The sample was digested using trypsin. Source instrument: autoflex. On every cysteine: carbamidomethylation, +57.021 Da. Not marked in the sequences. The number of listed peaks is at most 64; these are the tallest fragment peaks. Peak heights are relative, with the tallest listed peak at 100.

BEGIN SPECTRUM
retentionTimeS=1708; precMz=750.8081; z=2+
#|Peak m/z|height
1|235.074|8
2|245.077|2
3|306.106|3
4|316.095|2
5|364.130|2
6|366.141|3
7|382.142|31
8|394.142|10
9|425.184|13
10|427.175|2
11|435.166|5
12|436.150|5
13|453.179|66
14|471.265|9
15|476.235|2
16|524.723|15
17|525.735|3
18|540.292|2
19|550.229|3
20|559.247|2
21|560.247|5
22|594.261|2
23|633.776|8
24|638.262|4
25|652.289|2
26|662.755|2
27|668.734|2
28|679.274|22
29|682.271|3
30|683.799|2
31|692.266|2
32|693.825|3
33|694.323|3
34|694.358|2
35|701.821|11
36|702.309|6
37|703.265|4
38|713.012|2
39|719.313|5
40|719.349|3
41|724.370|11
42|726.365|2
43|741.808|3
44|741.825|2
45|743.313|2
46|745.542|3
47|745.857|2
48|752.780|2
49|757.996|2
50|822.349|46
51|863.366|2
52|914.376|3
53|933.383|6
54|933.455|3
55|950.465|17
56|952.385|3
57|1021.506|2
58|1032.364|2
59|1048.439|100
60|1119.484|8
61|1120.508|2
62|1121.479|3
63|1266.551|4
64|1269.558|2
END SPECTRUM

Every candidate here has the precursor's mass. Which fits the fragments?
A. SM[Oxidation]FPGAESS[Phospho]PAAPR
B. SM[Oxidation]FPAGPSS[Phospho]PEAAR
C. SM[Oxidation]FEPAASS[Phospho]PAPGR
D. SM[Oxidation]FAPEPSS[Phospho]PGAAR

SM[Oxidation]FAPEPSS[Phospho]PGAAR, choice D.

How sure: 0.99
Explained peaks:
* 1048.439 = y10
* 453.179 = b4
* 822.349 = y8
* 382.142 = b3
* 679.274 = b6
* 950.465 = y10-H3PO4
* 524.723 = y10++
* 425.184 = a4
* 724.370 = y8-H3PO4
* 701.821 = p-H3PO4++
* 471.265 = y5
* 633.776 = y12++
* 235.074 = b2
* 1119.484 = y11
* 933.383 = y9-H2O
* 560.247 = y11++
* 435.166 = b4-H2O
* 638.262 = y6
* 1266.551 = y12
* 741.808 = p-H2O++
* 550.229 = b5
* 364.130 = b3-H2O
* 1021.506 = y11-H3PO4
* 863.366 = b8
* 540.292 = y6-H3PO4